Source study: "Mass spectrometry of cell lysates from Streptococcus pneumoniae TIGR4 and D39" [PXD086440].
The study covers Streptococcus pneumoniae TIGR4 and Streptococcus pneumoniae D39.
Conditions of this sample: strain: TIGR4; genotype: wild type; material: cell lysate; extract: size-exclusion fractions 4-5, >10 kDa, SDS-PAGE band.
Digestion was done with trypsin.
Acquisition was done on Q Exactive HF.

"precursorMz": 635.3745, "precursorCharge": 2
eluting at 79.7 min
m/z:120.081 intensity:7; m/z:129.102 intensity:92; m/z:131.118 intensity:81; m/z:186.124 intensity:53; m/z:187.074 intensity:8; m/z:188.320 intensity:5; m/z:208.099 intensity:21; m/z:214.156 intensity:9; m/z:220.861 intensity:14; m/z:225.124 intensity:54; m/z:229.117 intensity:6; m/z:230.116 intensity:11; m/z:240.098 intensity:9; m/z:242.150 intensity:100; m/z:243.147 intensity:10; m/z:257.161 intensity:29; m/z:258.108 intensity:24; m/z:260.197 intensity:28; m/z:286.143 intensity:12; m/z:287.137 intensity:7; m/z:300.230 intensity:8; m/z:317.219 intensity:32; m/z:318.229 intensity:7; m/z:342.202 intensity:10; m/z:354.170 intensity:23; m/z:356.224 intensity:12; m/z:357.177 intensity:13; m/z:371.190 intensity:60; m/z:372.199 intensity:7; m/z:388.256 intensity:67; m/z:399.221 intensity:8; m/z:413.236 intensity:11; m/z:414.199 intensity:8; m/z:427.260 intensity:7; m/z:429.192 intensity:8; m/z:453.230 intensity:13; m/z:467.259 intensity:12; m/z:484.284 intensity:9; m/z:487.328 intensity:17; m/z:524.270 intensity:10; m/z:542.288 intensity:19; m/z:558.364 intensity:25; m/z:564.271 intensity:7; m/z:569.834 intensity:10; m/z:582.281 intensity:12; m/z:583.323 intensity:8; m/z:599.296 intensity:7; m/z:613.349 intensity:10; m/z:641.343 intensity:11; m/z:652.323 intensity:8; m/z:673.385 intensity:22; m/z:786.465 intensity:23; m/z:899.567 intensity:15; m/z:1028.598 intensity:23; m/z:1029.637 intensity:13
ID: IQELLDAVAGKL
Conf.: confident
Mods: none
Chemical formula: C57H100N14O18
Calculated monoisotopic mass: 1268.7340 Da
Share of listed intensity explained: 62%
Source protein: Alanine--tRNA ligase (alaS, Q04JW5)
Measured neutral mass: 1268.734 Da
Matched peaks: 186.124 int(GK); 187.074 int(DA); 214.156 a2; 225.124 b2-17; 229.117 int(LD); 230.116 int(QE-28); 240.098 int(QE-18); 242.150 b2; 257.161 int(AGK); 258.108 int(QE); 260.197 y2; 317.219 y3; 342.202 int(LLD); 354.170 b3-17; 357.177 int(DAVA); 371.190 b3; 388.256 y4; 399.221 int(LDAV); 467.259 b4-17; 484.284 b4; 487.328 y5; 558.364 y6; 569.834 b11^2; 673.385 y7; 786.465 y8; 899.567 y9; 1028.598 y10